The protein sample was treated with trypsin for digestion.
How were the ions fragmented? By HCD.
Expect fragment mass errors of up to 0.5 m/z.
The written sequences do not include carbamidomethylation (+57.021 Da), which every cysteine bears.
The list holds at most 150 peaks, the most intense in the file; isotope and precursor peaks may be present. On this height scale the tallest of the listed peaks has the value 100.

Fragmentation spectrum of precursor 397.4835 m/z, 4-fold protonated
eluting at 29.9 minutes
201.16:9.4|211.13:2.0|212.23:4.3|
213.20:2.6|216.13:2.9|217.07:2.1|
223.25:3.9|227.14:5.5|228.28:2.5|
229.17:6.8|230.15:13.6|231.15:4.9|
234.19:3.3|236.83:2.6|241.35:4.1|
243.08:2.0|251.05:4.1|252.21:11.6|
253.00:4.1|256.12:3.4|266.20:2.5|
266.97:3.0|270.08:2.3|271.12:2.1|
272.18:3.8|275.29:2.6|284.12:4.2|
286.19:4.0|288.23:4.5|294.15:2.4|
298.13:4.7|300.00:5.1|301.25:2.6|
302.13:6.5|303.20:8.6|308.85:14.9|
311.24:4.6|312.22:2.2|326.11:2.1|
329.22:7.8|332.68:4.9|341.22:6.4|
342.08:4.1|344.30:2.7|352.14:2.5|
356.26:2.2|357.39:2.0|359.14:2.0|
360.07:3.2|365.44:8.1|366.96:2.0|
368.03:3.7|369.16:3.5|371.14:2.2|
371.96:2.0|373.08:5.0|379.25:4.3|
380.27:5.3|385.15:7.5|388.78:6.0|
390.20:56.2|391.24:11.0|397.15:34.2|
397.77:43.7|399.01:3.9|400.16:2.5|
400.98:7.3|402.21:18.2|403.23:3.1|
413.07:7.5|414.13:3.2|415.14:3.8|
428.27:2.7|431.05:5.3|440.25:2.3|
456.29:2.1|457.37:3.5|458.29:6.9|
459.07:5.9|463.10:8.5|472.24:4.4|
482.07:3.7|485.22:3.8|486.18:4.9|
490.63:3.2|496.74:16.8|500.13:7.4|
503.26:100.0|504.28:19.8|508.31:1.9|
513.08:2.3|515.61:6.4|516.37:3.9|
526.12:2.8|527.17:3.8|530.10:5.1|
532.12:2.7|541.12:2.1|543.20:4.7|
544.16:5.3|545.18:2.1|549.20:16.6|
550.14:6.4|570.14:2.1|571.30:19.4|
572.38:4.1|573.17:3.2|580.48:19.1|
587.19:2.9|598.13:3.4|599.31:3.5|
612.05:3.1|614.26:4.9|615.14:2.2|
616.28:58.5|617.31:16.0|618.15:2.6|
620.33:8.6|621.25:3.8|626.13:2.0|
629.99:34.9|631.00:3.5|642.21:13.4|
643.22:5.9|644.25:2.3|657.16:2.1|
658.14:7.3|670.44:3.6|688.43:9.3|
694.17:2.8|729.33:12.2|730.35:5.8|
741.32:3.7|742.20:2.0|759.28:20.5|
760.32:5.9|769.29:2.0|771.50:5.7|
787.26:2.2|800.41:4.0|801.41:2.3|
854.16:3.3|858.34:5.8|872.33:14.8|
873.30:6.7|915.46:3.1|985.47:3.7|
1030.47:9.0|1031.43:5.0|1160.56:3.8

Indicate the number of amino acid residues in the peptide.
Residues: 14.

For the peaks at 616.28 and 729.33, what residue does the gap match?
Measured gap 113.05 versus residue mass 113.08: a match to leucine or isoleucine (L/I).

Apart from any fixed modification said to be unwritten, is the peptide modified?
No, none to report.

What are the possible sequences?
VTKVEDDALILSKR
Reliability: near certain

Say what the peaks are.
201.16 b2+, 252.21 y4++, 303.20 y2+, 308.85 y5++, 329.22 b3+, 365.44 y6++, 390.20 y3+, 391.24 y3+ isotope, 428.27 b4+, 463.10 y12+++, 496.74 y13+++, 503.26 y4+, 504.28 y4+ isotope, 571.30 y10-H2O++, 580.48 y10++, 616.28 y5+, 617.31 y5+ isotope, 629.99 y11++, 729.33 y6+, 730.35 y6+ isotope, 787.26 b7+, 800.41 y7+, 801.41 y7+ isotope, 858.34 b8+, 915.46 y8+, 1030.47 y9+, 1031.43 y9+ isotope

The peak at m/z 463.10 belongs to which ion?
m/z 463.10 represents y12+++, namely the last 12 residues (KVEDDALILSKR), charge 3+.

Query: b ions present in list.
b2, b3, b4, b7 and b8.

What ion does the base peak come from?
Ion y4+ is the peak at m/z 503.26: the last 4 residues (LSKR), charge 1+.